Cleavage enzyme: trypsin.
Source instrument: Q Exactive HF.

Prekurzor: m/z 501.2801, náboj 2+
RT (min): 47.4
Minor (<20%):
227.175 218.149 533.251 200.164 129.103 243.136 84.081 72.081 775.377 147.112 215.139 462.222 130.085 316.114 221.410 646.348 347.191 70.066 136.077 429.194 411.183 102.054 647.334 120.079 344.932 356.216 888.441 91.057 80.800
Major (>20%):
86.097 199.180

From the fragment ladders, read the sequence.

Taking the precursor at m/z 501.2801 with its charge of 2+, we get a neutral mass of 1000.546 Da.

The y series goes from the C-terminus, and its starting value is water plus a proton (19.018):
y1 147.112: +128.094 = K
y2 218.149: +71.037 = A
y3 347.191: +129.042 = E
y4 462.222: +115.031 = D
y5 533.251: +71.029 = A
y7 775.377: +242.126 = a gap that could be E + L/I, or K + N
Interval from the last y ion to the full peptide (MH+): 226.18 = maybe L/I + L/I

The b series is read from the N-terminus and starts from a proton (1.007):
b2 227.175: +226.168 = maybe L/I + L/I
b3 356.216: +129.041 = E

Between the cleavages of b 356.216 and y 533.251, by the precursor mass: 113.09 = L/I

What the steps support is [226.168 Da]ELADEAK; they leave the rest open. L is written for L/I.

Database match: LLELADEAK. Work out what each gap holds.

LL accounts for the 226.168 gap (calc. 226.168).
Total: 1000.544 Da calculated, 1000.546 Da from the precursor.

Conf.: almost certain, 99%
Matched peaks: Imm-K-NH3 = 84.081, Imm-L/I = 86.097, Imm-E = 102.054, y(1)-H2O = 129.103, y(1)-NH3 = 130.085, y(1) = 147.112, a(2) = 199.180, y(2) = 218.149, b(2) = 227.175, ADE internal = 316.114, y(3) = 347.191, b(3) = 356.216, ELAD internal = 429.194, y(4) = 462.222, y(5) = 533.251, y(7) = 775.377